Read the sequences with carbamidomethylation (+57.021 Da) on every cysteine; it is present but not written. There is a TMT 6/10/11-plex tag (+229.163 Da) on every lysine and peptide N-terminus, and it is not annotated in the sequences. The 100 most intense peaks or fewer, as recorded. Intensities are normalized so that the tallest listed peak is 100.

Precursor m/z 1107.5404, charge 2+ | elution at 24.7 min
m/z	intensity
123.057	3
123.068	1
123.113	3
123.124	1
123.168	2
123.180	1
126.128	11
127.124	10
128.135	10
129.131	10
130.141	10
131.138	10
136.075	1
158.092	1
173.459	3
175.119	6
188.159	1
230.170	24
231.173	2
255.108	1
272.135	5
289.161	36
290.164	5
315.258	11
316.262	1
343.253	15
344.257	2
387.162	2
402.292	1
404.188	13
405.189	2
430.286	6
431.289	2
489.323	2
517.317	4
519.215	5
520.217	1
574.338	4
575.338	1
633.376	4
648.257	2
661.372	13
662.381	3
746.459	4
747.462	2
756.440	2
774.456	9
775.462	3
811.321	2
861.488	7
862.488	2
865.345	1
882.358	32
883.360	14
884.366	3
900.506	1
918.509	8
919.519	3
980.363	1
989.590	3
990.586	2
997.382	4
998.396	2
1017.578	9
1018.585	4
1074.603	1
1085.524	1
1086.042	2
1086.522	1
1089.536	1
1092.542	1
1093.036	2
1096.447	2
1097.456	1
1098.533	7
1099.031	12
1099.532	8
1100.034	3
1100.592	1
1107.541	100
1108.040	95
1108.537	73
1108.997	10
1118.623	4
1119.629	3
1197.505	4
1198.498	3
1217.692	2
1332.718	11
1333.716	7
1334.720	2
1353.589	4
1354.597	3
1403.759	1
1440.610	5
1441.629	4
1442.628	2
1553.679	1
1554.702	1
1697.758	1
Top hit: ISSGSISGVTVDAYEDDNR, 99%
Modifications: only the fixed ones | Formula: C89[13C]4H149N24[15N]O37 | Theoretical neutral mass: 2213.0651 Da | Mass error: +0.5 ppm | Share of listed intensity explained: 92% | Cleavages seen: 18 of 18 | Species: Arabidopsis thaliana | Precursor neutral mass: 2213.066 Da
Identified fragments: 126.128 reporter ion, 127.124 reporter ion, 128.135 reporter ion, 129.131 reporter ion, 130.141 reporter ion, 131.138 reporter ion, 136.075 immonium Y, 158.092 y1-NH3, 175.119 y1, 230.170 intact tag, 231.173 intact tag isotope, 272.135 y2-NH3, 289.161 y2, 290.164 y2 isotope, 315.258 a1, 316.262 a1 isotope, 343.253 b1, 344.257 b1 isotope, 387.162 y3-NH3, 402.292 a2, 404.188 y3, 405.189 y3 isotope, 430.286 b2, 431.289 b2 isotope, 489.323 a3, 517.317 b3, 519.215 y4, 520.217 y4 isotope, 574.338 b4, 575.338 b4 isotope, 633.376 a5, 648.257 y5, 661.372 b5, 746.459 a6, 747.462 a6 isotope, 756.440 b6-H2O, 774.456 b6, 775.462 b6 isotope, 811.321 y6, 861.488 b7, 862.488 b7 isotope, 882.358 y7, 883.360 y7 isotope, 884.366 y7 2nd isotope, 918.509 b8, 919.519 b8 isotope, 980.363 y8-NH3, 997.382 y8, 1017.578 b9, 1018.585 b9 isotope, 1096.447 y9, 1097.456 y9 isotope, 1098.533 precursor-H2O^2+, 1099.031 precursor-NH3^2+, 1099.532 precursor-NH3^2+ isotope, 1100.034 precursor-NH3^2+ 2nd isotope, 1107.541 precursor^2+, 1108.040 precursor^2+ isotope, 1108.537 precursor^2+ 2nd isotope, 1118.623 b10, 1119.629 b10 isotope, 1197.505 y10, 1198.498 y10 isotope, 1217.692 b11, 1332.718 b12, 1333.716 b12 isotope, 1334.720 b12 2nd isotope, 1353.589 y12, 1354.597 y12 isotope, 1403.759 b13, 1440.610 y13, 1697.758 y16

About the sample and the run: The sample analysed here came from Arabidopsis thaliana. Conditions of this sample: material: seedling. The proteins underwent trypsin digestion. The peptide ions were fragmented by HCD; the mass spectrometer was Q Exactive.